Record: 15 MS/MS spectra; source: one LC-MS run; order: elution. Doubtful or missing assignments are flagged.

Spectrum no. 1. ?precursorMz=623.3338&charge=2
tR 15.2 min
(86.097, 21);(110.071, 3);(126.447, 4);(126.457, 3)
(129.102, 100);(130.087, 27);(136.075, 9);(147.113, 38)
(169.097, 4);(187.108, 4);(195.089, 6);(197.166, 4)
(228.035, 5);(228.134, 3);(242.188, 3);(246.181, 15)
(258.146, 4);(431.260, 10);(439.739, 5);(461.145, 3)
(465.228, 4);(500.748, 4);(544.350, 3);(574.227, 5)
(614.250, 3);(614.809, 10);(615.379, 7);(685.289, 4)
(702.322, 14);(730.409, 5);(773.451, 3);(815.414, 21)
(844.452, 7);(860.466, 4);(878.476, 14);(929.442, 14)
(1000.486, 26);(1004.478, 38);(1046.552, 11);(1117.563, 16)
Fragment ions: 147.113 = y1+ +K, 246.181 = y2+ +V, 431.260 = y4+ +NA, 544.350 = y5+ +I, 615.379 = y6+ +A, 730.409 = y7+ +D, 844.452 = y8+ +N, 1004.478 = y9+ +C(cam), 1117.563 = y10+ +L, 242.188 = b2+ +KL, 702.322 = b6+, 815.414 = b7+ +I, 929.442 = b8+ +N, 465.228 = b8++, 1000.486 = b9+ +A, 500.748 = b9++, 129.102 = y1-H2O+, 130.087 = y1-NH3+, 614.250 = b5-NH3+, 685.289 = b6-NH3+, 228.134 = IN internal, 461.145 = C(cam)NDA internal, 86.097 = immonium L/I
Match: KLC(cam)NDAINAVK
Certainty: 99%

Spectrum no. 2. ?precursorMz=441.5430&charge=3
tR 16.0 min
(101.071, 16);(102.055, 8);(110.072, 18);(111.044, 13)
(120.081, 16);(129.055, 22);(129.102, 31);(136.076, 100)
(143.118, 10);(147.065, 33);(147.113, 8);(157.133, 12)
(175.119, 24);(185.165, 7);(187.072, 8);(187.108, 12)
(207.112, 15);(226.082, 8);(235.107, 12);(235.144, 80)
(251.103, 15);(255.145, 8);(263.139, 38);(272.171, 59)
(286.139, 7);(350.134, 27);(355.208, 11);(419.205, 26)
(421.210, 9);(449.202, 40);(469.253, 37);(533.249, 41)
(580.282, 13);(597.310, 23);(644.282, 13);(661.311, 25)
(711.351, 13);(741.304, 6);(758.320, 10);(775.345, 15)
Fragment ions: 175.119 = y1+ +R, 272.171 = y2+ +P, 419.205 = y3+ +M(ox), 533.249 = y4+ +N, 661.311 = y5+ +Q, 775.345 = y6+ +N, 263.139 = b2+ +VY, 449.202 = b4+ +AD, 255.145 = y2-NH3+, 355.208 = y3-CH4SO+, 469.253 = y4-CH4SO+, 597.310 = y5-CH4SO+, 644.282 = y5-NH3+, 711.351 = y6-CH4SO+, 758.320 = y6-NH3+, 235.144 = a2+, 421.210 = a4+, 187.072 = AD internal, 207.112 = YA-CO internal, 235.107 = YA internal, 286.139 = ADV internal, 350.134 = YAD internal, 101.071 = immonium Q, 136.076 = immonium Y
Match: VYADVNQNM(ox)PR
Certainty: 99%

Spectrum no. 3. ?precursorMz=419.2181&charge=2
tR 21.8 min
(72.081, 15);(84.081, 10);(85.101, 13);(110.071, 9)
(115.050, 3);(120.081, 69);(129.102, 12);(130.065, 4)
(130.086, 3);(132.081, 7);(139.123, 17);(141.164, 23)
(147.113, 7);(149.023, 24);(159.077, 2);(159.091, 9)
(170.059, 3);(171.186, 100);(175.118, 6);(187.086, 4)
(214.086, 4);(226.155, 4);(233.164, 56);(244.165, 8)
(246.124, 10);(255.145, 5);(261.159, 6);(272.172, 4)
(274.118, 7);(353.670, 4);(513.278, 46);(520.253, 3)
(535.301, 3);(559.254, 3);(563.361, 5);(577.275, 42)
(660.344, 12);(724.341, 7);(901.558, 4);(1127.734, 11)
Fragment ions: 175.118 = y1+ +R, 272.172 = y2+ +P, 520.253 = y4+ +TM(ox), 577.275 = y5+ +G, 724.341 = y6+ +F, 261.159 = b2+ +LF, 255.145 = y2-NH3+, 513.278 = y5-CH4SO+, 660.344 = y6-CH4SO+, 353.670 = y6-H2O++, 233.164 = a2+, 120.081 = immonium F
Match: LFGTM(ox)PR
Certainty: 99%

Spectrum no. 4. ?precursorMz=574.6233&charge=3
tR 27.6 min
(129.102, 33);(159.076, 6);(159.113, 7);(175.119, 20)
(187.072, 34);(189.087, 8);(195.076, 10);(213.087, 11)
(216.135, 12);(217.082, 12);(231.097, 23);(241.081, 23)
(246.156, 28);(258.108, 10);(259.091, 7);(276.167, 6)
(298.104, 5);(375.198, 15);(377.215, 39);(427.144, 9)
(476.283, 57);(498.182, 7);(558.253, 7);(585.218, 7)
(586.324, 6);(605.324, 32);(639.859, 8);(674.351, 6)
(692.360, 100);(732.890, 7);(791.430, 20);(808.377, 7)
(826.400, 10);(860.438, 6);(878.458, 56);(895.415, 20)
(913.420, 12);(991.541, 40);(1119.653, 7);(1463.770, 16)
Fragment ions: 175.119 = y1+ +R, 276.167 = y2+ +T, 377.215 = y3+ +T, 476.283 = y4+ +V, 605.324 = y5+ +E, 692.360 = y6+ +S, 791.430 = y7+ +V, 878.458 = y8+ +S, 991.541 = y9+ +L, 1463.770 = y14+, 259.091 = b2+ +EE, 674.351 = y6-H2O+, 241.081 = b2-H2O+, 298.104 = b3-H2O+, 427.144 = b4-H2O+, 498.182 = b5-H2O+, 585.218 = b6-H2O+, 826.400 = b8-H2O+, 913.420 = b9-H2O+, 231.097 = a2+, 159.076 = AS internal, 187.072 = EG internal, 189.087 = SE-CO internal, 216.135 = SK internal, 217.082 = SE internal, 258.108 = GEA internal
Match: EEGEASKLSVSEVTTR
Certainty: 99%

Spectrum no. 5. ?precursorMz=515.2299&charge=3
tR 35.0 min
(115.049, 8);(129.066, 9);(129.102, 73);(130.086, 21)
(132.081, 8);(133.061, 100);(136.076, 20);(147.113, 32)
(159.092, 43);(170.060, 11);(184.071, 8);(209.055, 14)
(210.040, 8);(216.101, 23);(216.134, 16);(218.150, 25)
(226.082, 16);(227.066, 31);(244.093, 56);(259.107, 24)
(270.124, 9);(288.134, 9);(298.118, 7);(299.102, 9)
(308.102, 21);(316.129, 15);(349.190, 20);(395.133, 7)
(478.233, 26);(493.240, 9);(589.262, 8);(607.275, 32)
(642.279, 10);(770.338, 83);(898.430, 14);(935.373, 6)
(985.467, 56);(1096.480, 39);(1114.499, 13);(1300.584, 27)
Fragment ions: 147.113 = y1+ +K, 218.150 = y2+ +A, 349.190 = y3+ +M, 478.233 = y4+ +E, 607.275 = y5+ +E, 770.338 = y6+ +Y, 898.430 = y7+ +K, 985.467 = y8+ +S, 493.240 = y8++, 1114.499 = y9+ +E, 1300.584 = y10+ +W, 244.093 = b2+ +DQ, 129.102 = y1-H2O+, 130.086 = y1-NH3+, 589.262 = y5-H2O+, 642.279 = y10-NH3++, 226.082 = b2-H2O+, 227.066 = b2-NH3+, 216.101 = a2+, 216.134 = SK internal, 288.134 = WE-CO internal, 298.118 = WE-H2O internal, 316.129 = WE internal, 136.076 = immonium Y, 159.092 = immonium W
Match: DQWESKYEEMAK
Certainty: 99%

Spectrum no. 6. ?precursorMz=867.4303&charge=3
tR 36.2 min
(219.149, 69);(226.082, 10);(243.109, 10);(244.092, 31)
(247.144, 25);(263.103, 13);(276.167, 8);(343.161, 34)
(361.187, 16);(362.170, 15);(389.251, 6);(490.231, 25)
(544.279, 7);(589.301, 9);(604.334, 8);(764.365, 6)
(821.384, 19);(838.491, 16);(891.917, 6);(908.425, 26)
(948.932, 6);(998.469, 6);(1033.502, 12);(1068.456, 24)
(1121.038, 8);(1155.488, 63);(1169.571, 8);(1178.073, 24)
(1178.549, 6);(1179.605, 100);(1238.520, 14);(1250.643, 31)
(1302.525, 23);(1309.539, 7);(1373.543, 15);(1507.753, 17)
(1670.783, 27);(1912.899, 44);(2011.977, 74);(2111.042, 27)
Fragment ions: 838.491 = y7+, 1179.605 = y10+ +PED, 1250.643 = y11+ +A, 1507.753 = y13+ +EQ, 1670.783 = y14+ +Y, 1912.899 = y16+ +NQ, 2011.977 = y17+ +V, 2111.042 = y18+ +V, 247.144 = b2+ +FV, 361.187 = b3+ +N, 490.231 = b4+ +E, 589.301 = b5+ +V, 219.149 = a2+, 226.082 = NE-H2O internal, 243.109 = NQ internal, 244.092 = NE internal, 343.161 = VNE internal
Match: FVNEVVNQYEQAPEDQKNHLAK
Certainty: 90%
Likely interfering peptide: FDVAM(ox)SC(cam)SGC(cam)SGALTR (2+), giving 263.103 = b2+, 276.167 = y2+, 362.170 = b3+, 389.251 = y3+, 908.425 = y9+, 1068.456 = y10+, 1155.488 = y11+, 1302.525 = y12+

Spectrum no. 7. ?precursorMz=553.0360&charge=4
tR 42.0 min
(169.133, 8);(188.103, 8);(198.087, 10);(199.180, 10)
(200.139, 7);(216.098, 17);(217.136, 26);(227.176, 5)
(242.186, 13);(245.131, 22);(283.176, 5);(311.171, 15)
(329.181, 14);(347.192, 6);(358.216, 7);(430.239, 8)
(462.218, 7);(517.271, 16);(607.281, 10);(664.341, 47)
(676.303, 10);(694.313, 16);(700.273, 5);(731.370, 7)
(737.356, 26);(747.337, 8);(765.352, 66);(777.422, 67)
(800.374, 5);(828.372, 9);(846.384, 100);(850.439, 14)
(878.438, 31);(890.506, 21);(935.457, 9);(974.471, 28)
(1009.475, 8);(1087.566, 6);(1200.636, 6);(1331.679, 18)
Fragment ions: 347.192 = y3+ +AEK, 462.218 = y4+ +D, 846.384 = y8+, 974.471 = y9+ +K, 1087.566 = y10+ +I, 1200.636 = y11+ +I, 1331.679 = y12+ +M, 607.281 = b5+, 694.313 = b6+ +S, 765.352 = b7+ +A, 878.438 = b8+ +L, 1009.475 = b9+ +M, 329.181 = y3-H2O+, 828.372 = y8-H2O+, 676.303 = b6-H2O+, 747.337 = b7-H2O+, 737.356 = a7+, 850.439 = a8+, 199.180 = II-CO internal, 217.136 = LM-CO internal, 227.176 = II internal, 242.186 = IK internal, 245.131 = LM internal, 358.216 = LMI internal
Match: YRGTESALMIIKPTADDAEK
Certainty: 99%
Likely interfering peptide: NTIIFSPTGR (2+), giving 216.098 = b2+, 430.239 = y4+, 517.271 = y5+, 664.341 = y6+, 777.422 = y7+, 890.506 = y8+

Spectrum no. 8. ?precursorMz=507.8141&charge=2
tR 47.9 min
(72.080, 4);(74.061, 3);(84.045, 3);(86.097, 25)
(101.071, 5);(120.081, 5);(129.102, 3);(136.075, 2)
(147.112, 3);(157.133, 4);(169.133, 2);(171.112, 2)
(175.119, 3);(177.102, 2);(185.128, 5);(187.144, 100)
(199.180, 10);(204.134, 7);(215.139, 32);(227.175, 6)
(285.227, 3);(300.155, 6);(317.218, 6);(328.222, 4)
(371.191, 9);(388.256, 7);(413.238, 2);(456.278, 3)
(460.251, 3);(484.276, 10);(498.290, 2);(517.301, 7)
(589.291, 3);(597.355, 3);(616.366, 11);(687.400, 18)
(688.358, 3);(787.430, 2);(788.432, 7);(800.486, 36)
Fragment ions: 147.112 = y1+ +K, 204.134 = y2+ +G, 317.218 = y3+ +I, 388.256 = y4+ +A, 517.301 = y5+ +E, 616.366 = y6+ +V, 687.400 = y7+ +A, 800.486 = y8+ +L, 215.139 = b2+ +TI, 328.222 = b3+ +L, 129.102 = y1-H2O+, 74.061 = a1+, 187.144 = a2+, 157.133 = LA-CO internal, 171.112 = AV internal, 185.128 = LA internal, 199.180 = IL-CO internal, 227.175 = IL internal, 300.155 = AVE internal, 371.191 = AVEA internal, 413.238 = LAVE internal, 72.080 = immonium V, 84.045 = immonium E-H2O, 86.097 = immonium L/I
Match: TILAVEAIGK
Certainty: 99%

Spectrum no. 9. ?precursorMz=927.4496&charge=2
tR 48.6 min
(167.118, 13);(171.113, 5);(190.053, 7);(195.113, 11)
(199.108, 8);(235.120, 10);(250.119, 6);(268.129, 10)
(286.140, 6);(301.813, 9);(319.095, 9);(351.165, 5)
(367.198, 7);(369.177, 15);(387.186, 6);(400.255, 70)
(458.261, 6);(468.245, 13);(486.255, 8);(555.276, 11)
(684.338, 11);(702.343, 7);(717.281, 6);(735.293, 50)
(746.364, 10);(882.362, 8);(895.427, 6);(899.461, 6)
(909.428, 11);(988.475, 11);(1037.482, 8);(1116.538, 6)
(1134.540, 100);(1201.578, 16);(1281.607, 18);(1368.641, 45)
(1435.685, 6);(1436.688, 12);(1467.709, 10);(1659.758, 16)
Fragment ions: 400.255 = y4+, 746.364 = y8+, 909.428 = y9+ +Y, 1037.482 = y11+ +GA, 1134.540 = y12+ +P, 1281.607 = y13+ +F, 1368.641 = y14+ +S, 1467.709 = y15+ +V, 199.108 = b2+ +TP, 286.140 = b3+ +S, 387.186 = b4+ +T, 486.255 = b5+ +V, 1116.538 = y12-H2O+, 268.129 = b3-H2O+, 369.177 = b4-H2O+, 468.245 = b5-H2O+, 555.276 = b6-H2O+, 702.343 = b7-H2O+, 171.113 = a2+, 458.261 = a5+
Match: TPSTVSFPGAYSGSDPGVK
Certainty: 99%

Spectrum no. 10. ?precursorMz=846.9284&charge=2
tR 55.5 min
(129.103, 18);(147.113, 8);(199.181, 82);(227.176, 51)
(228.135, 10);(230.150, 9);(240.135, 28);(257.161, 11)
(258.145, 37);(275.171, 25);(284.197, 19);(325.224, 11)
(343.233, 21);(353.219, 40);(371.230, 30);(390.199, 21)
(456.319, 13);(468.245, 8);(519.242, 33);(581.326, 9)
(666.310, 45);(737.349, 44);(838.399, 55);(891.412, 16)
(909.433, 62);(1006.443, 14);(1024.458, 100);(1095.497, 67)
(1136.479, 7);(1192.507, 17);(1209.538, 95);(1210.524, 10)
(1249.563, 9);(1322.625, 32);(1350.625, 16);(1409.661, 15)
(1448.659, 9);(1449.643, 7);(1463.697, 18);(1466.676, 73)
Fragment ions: 147.113 = y1+ +K, 275.171 = y2+ +Q, 390.199 = y3+ +D, 519.242 = y4+ +E, 666.310 = y5+ +F, 737.349 = y6+ +A, 838.399 = y7+ +T, 909.433 = y8+ +A, 1024.458 = y9+ +D, 1095.497 = y10+ +A, 1209.538 = y11+ +N, 1322.625 = y12+ +L, 1409.661 = y13+ +S, 1466.676 = y14+ +G, 227.176 = b2+ +IL, 284.197 = b3+ +G, 371.230 = b4+ +S, 129.103 = y1-H2O+, 257.161 = y2-H2O+, 258.145 = y2-NH3+, 1006.443 = y9-H2O+, 1192.507 = y11-NH3+, 1448.659 = y14-H2O+, 1449.643 = y14-NH3+, 353.219 = b4-H2O+, 581.326 = b6-NH3+, 199.181 = a2+, 343.233 = a4+, 228.135 = LN internal
Match: ILGSLNADATAFEDQK
Certainty: 99%

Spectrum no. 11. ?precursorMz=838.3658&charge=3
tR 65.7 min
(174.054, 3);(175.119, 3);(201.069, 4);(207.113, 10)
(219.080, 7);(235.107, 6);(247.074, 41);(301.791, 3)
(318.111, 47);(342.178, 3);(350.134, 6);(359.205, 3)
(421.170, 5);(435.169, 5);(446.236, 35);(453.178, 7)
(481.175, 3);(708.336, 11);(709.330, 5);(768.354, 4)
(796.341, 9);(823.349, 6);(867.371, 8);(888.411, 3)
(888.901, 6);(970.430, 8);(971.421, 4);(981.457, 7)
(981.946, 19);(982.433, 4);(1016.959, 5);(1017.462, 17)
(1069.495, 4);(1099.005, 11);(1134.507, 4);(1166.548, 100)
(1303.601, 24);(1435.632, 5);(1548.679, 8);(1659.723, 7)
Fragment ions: 175.119 = y1+ +R, 359.205 = y3+ +PS, 446.236 = y4+ +S, 708.336 = y6+ +FD, 823.349 = y7+ +D, 970.430 = y8+ +F, 1069.495 = y9+ +V, 1166.548 = y10+ +P, 1303.601 = y11+ +H, 1548.679 = y13+ +NM, 888.411 = y15++ +VQ, 1016.959 = y18++ +AGE, 247.074 = b2+ +MD, 318.111 = b3+ +A, 481.175 = b4+ +Y, 342.178 = y3-NH3+, 1659.723 = y14-NH3+, 219.080 = a2+, 453.178 = a4+, 207.113 = AY-CO internal, 235.107 = AY internal, 350.134 = DAY internal, 421.170 = DAYA internal
Match: MDAYAGEVQNMHPVFDFDSPSR
Certainty: 99%

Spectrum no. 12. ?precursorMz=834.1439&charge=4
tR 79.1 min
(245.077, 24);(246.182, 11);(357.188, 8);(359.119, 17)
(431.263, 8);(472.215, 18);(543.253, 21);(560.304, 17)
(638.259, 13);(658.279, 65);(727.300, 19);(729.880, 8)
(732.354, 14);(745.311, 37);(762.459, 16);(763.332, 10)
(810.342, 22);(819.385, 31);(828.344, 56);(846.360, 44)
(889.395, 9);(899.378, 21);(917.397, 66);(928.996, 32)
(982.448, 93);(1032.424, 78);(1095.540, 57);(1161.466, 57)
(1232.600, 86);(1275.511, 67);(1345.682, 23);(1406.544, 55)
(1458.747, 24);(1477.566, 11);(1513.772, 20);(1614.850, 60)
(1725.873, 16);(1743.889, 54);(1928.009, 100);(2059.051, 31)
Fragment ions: 246.182 = y2+ +VK, 431.263 = y4+ +NA, 560.304 = y5+ +E, 732.354 = y7+ +GD, 819.385 = y8+ +S, 982.448 = y9+ +Y, 1095.540 = y10+ +I, 1232.600 = y11+ +H, 1345.682 = y12+ +L, 1458.747 = y13+ +L, 729.880 = y13++, 1614.850 = y15+ +GV, 1743.889 = y16+ +E, 928.996 = y17++ +L, 1928.009 = y18+ +A, 2059.051 = y19+ +M, 357.188 = b3+ +RAE, 472.215 = b4+ +D, 543.253 = b5+ +A, 658.279 = b6+ +D, 745.311 = b7+ +S, 846.360 = b8+ +T, 917.397 = b9+ +A, 1032.424 = b10+ +D, 1161.466 = b11+ +E, 1275.511 = b12+ +N, 638.259 = b12++, 1406.544 = b13+ +M, 1725.873 = y16-H2O+, 727.300 = b7-H2O+, 828.344 = b8-H2O+, 899.378 = b9-H2O+, 245.077 = ED internal, 359.119 = DEN internal
Match: RAEDADSTADENMALEGVLLHIYSGDENAVK
Certainty: 99%

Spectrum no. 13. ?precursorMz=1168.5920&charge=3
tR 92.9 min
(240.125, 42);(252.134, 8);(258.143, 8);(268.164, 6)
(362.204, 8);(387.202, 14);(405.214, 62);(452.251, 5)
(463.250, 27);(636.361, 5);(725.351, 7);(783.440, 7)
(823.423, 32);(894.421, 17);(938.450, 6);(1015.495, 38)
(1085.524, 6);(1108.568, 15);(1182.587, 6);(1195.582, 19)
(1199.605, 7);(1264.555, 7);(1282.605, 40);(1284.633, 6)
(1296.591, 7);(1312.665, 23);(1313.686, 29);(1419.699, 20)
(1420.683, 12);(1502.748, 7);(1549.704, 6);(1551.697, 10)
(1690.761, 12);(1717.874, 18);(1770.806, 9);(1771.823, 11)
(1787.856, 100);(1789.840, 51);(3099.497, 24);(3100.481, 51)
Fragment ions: 362.204 = y4+, 463.250 = y5+ +T, 823.423 = y8+ +NFV, 938.450 = y9+ +D, 1108.568 = y11+ +GL, 1195.582 = y12+ +S, 1282.605 = y13+ +S, 1419.699 = y14+ +H, 1690.761 = y17+ +AAE, 1787.856 = y18+ +P, 894.421 = y18++, 3099.497 = y30+, 258.143 = b2+ +EK, 405.214 = b3+ +F, 1770.806 = y18-NH3+, 1085.524 = y21-H2O++, 387.202 = b3-H2O+, 725.351 = b7-H2O+, 252.134 = PPG internal, 1771.823 = y18-NH3+ iso1, 3100.481 = y30+ iso1
Match: EKFPPGSIALFETWIPAAEHSSGLDNFVTSGAK
Certainty: 90%

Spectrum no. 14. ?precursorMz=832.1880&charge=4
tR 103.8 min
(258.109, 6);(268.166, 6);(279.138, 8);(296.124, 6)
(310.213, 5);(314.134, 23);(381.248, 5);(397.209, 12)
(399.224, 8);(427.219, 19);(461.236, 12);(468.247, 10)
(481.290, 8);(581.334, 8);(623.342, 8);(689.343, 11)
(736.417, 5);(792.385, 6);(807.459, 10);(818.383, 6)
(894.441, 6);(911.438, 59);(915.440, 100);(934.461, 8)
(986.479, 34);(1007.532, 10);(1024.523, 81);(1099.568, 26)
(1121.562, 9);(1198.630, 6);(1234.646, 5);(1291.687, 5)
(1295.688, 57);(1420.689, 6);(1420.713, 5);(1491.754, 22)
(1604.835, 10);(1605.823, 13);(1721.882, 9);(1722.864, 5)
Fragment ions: 461.236 = y5+, 689.343 = y7+ +LD, 818.383 = y8+ +E, 915.440 = y9+ +P, 986.479 = y10+ +A, 1099.568 = y11+ +L, 1198.630 = y12+ +V, 1295.688 = y13+ +P, 1721.882 = y17+, 481.290 = b4+, 911.438 = b7+ +WED, 1024.523 = b8+ +L, 1121.562 = b9+ +P, 1234.646 = b10+ +L, 1291.687 = b11+ +G, 1420.713 = b12+ +E, 1491.754 = b13+ +A, 1604.835 = b14+ +I, 1007.532 = b18-NH3++, 258.109 = GEA internal, 268.166 = PLG internal, 296.124 = PTD-H2O internal, 310.213 = LPV internal, 314.134 = PTD internal, 381.248 = LPLG internal, 397.209 = PLGE internal, 427.219 = IPTD internal, 468.247 = PLGEA internal, 623.342 = PTDLPV internal
Match: RQPVWEDLPLGEAIPTDLPVLAPELDGAADK
Certainty: 99%

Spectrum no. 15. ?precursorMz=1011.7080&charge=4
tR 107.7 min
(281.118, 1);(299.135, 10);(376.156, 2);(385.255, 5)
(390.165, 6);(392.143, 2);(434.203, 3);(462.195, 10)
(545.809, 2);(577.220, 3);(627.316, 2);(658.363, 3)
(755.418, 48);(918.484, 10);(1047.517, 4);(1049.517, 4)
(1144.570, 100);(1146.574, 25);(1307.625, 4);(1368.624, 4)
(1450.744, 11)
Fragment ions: 385.255 = y3+ +PLR, 658.363 = y5+ +SW, 755.418 = y6+ +P, 918.484 = y7+ +Y, 1047.517 = y8+ +E, 1144.570 = y9+ +P, 1307.625 = y10+ +Y, 392.143 = b3+ +DFE, 299.135 = PSN internal, 390.165 = YPE internal, 462.195 = PSNY internal
Match: DFETGFFNDAAEEDRYVAFVDPSNYPEYPSWPLR
Certainty: 60%
Close rivals: anything else [40%]

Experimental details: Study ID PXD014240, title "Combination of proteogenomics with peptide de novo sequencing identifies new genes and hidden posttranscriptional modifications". Organism: Sordaria macrospora. Experimental condition: strain: R19027 (wild type); genotype: wild type; genome: PRJNA391581; material: mycelium; time: 7 days; medium: BMM liquid medium; method: trypsin digestion, pH 8. The digesting enzyme was trypsin.